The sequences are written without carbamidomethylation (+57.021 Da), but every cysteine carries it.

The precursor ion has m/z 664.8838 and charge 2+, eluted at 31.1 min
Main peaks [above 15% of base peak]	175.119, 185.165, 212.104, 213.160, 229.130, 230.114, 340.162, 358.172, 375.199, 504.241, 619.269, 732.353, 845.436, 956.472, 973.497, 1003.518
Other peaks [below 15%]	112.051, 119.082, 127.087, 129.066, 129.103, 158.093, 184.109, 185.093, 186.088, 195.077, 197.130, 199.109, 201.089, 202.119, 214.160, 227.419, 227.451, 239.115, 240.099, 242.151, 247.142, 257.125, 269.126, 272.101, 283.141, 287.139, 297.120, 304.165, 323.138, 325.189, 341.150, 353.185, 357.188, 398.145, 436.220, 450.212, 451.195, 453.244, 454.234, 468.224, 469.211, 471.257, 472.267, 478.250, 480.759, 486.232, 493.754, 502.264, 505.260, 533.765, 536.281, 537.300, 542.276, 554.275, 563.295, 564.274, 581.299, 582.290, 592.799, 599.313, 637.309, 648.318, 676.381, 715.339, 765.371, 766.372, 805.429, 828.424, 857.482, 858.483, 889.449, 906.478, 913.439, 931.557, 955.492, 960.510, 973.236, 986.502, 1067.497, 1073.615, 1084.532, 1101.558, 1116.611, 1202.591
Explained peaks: 175.12 (y1), 676.38 (y6), 805.43 (y7), 906.48 (y8), 1003.52 (y9), 502.26 (y9^2), 1116.61 (y10), 213.16 (b2), 158.09 (y1-17), 229.13 (y2-17), 889.45 (y8-17), 986.50 (y9-17), 493.75 (y9-17^2), 185.17 (a2)
Peptide candidates:
1. IVLPTEK[Carbamyl]TTGAR	very low

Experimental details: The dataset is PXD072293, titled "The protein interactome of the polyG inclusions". Source organism: Homo sapiens. The study identifies proteins associated with polyG intranuclear inclusions, relevant to neuronal intranuclear inclusion disease. HEK293T cells expressing nuclear-localized polyG–EGFP were lysed and the inclusions were purified by differential centrifugation and high-salt and sarcosyl washes, then analysed by proteomics. Sample details: strain: HEK293T; material: cells; genotype: nuclear polyG-EGFP overexpression; treatment: transfection with polyG-EGFP plasmid; time: 48 hours post transfection; extract: purified sarcosyl-insoluble inclusion fraction. Digestion protease: trypsin. MS2 spectra: HCD, acquired on timsTOF Pro.